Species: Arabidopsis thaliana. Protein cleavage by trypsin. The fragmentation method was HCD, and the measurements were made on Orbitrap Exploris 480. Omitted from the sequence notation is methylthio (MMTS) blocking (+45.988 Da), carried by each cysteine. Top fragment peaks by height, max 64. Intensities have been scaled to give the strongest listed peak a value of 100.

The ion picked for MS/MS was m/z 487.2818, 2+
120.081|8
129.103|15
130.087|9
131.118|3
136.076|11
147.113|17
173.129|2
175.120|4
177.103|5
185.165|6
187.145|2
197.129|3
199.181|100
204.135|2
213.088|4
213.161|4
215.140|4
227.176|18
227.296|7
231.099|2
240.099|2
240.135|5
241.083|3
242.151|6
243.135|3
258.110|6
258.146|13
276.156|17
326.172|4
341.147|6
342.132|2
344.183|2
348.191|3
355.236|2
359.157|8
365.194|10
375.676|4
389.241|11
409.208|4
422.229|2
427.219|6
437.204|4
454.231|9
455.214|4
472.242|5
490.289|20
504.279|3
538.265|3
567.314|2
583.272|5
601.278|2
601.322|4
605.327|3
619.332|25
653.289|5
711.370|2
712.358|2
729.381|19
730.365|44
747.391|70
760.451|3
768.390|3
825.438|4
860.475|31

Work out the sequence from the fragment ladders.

A neutral mass of 972.549 Da follows from the precursor at m/z 487.2818 with charge 2+.

Stepping through the y ions from the C-terminus, beginning from water plus a proton (19.018):
y1 147.113: +128.095 = K
y2 276.156: +129.043 = E
y3 389.241: +113.085 = L/I
y4 490.289: +101.048 = T
y5 619.332: +129.043 = E
y6 747.391: +128.059 = Q
y7 860.475: +113.084 = L/I
Remaining mass between the last y ion and MH+: 113.08 = L/I

b series, N-terminal residue first, counted from a proton (1.007):
b2 227.176: +226.169 = perhaps L/I + L/I
b3 355.236: +128.060 = Q

The spectrum is assigned to LLQETIEK, calculated mass 972.549 Da. Caveat: nothing in these steps tells L from I.

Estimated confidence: 0.99
Peaks accounted for: 199.181 a2+, 747.391 y6+, 730.365 y6-NH3+, 860.475 y7+, 619.332 y5+, 490.289 y4+, 729.381 y6-H2O+, 227.176 b2+, 276.156 y2+, 147.113 y1+, 129.103 y1-H2O+, 258.146 y2-H2O+, 389.241 y3+, 365.194 y6-H2O++, 130.087 y1-NH3+, 359.157 internal-QET, 242.151 internal-LQ, 258.110 internal-QE, 341.147 internal-QET-H2O, 472.242 internal-LQET, 326.172 internal-ETI-H2O, 213.088 internal-ET-H2O, 601.322 y5-H2O+, 215.140 internal-TI, 197.129 internal-TI-H2O, 243.135 internal-IE, 187.145 internal-TI-CO, 355.236 b3+, 422.229 y7-NH3++, 240.099 internal-QE-H2O, 344.183 internal-ETI, 231.099 internal-ET, 567.314 b5-H2O+